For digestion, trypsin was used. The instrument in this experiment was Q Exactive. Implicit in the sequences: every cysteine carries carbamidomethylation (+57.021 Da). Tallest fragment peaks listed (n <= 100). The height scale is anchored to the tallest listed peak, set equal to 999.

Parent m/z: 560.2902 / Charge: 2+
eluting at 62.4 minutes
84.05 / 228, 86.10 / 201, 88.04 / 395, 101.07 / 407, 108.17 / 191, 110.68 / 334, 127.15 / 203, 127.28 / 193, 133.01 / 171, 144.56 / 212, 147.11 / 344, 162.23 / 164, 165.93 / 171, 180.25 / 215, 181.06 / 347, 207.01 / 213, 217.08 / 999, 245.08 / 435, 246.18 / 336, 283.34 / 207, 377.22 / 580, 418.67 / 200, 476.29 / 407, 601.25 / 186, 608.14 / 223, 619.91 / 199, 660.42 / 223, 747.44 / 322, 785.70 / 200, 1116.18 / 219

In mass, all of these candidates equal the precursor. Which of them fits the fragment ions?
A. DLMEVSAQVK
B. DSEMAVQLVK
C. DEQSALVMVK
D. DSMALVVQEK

Option C, DEQSALVMVK. Matched b and y ions: 2 for A, 2 for B, 7 for C and 1 for D.

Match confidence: confident
Fragment matches: 84.05 E-18 immonium, 86.10 L/I immonium, 88.04 a1, 101.07 Q immonium, 147.11 y1, 217.08 a2, 245.08 b2, 246.18 y2, 377.22 y3, 476.29 y4, 660.42 y6, 747.44 y7